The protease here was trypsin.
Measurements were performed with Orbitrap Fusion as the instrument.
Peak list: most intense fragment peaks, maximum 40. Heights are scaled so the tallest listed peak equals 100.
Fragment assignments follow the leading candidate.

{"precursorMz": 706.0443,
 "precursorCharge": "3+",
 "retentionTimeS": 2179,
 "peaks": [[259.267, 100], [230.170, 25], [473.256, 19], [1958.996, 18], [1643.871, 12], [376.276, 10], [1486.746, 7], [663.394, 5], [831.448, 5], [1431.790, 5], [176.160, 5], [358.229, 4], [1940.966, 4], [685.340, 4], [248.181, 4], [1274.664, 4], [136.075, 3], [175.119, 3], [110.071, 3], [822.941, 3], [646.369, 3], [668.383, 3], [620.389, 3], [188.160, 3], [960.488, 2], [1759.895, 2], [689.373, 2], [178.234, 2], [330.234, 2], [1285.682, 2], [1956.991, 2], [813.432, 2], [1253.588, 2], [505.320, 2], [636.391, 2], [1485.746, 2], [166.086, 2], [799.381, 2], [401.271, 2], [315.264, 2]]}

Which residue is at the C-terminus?
Lysine, K.

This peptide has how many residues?
A total of 11 residues.

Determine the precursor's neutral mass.
By the relation M = (m/z − 1.00728) × 3, M is 2115.111 Da.

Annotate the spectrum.
230.170 (tag ion), 473.256 (b_2), 1643.871 (y_9), 376.276 (y_1), 831.448 (y_4), 1431.790 (y_7), 358.229 (b_1), 685.340 (b_4), 136.075 (immonium Y), 668.383 (y_3), 960.488 (y_5), 330.234 (a_1), 1285.682 (b_7), 813.432 (y_4-H2O), 505.320 (y_2), 799.381 (b_5)

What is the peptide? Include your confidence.
(+229.16)-QDPDNK(+229.16)EYYEK(+229.16)
Est. probability: 99%

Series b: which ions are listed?
b1, b2, b4, b5 and b7.

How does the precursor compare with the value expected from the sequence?
Referenced to the computed m/z of 706.0437, the error is +0.8 ppm.

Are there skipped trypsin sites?
The peptide has 1, after K6.

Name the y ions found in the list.
y1, y2, y3, y4, y5, y7 and y9.